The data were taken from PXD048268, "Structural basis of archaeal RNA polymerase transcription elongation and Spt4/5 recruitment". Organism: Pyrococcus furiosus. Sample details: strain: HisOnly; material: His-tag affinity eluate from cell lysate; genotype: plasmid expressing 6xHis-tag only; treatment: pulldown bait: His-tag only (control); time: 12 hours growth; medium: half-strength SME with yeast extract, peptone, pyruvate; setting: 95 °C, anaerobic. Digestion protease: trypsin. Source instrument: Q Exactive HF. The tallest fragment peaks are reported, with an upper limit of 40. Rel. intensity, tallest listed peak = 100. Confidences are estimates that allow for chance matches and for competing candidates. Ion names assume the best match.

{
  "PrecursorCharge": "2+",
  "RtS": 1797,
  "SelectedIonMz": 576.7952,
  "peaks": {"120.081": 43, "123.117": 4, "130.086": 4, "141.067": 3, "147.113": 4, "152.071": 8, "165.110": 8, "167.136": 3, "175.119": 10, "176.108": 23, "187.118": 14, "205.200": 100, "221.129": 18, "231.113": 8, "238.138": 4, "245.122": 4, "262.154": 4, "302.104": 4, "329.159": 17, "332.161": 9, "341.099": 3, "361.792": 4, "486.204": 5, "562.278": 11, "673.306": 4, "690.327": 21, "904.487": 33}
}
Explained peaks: imm(F) = 120.08, y1 = 175.12, a2 = 221.13, b2-H2O = 231.11, y2-NH3 = 245.12, y2 = 262.15, b3-H2O = 332.16, y4 = 562.28, y5-NH3 = 673.31, y5 = 690.33
Best hit: FTTIQNWSR
Match probability: 99%
Chemical formula: C52H77N15O15; Monoisotopic mass: 1151.5724 Da; Precursor mass error: +3.0 ppm; Bond coverage: 4 of 8; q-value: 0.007; Protein: Fe-S cluster assembly protein SufB (sufB, A0A5C0XPR0); Protein positions: 266-274; Organism: Pyrococcus furiosus; Stretches of unproven order: F1-I4, N6-W7